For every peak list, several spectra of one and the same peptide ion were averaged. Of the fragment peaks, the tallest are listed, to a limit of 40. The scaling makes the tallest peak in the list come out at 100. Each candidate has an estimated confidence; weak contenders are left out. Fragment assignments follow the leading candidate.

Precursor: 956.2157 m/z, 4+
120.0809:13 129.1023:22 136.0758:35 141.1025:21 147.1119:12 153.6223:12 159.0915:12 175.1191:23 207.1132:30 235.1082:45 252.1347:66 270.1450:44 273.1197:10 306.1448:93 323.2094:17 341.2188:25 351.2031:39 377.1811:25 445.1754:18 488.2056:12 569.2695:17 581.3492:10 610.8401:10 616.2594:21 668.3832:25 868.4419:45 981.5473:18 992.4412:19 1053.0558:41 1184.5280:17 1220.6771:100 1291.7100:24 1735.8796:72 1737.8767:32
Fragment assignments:
y(1) +R 175.1191
y(5) 581.3492
y(6) +S 668.3832
y(9) +AEI 981.5473
y(12) +PAA 1220.6771
y(12)++ 610.8401
y(13) +A 1291.7100
y(17) 1735.8796
y(17)++ 868.4419
b(2) +AY 235.1082
b(3) +A 306.1448
b(4) +A 377.1811
a(2) 207.1132
PAT-H2O internal 252.1347
PAT internal 270.1450
SNA internal 273.1197
PSME internal 445.1754
PAQSNA internal 569.2695
imm. Y 136.0758
Leading candidate: AYAAPMM[Oxidation]QQPAQSNAAAPATVPSMEAPAAAEISGHIVR [45%]; else AYAAPM[Oxidation]MQQPAQSNAAAPATVPSMEAPAAAEISGHIVR [40%]
The fragments leave the site open.
Organism: Escherichia coli

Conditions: Species: Escherichia coli. Peptides were fragmented with HCD.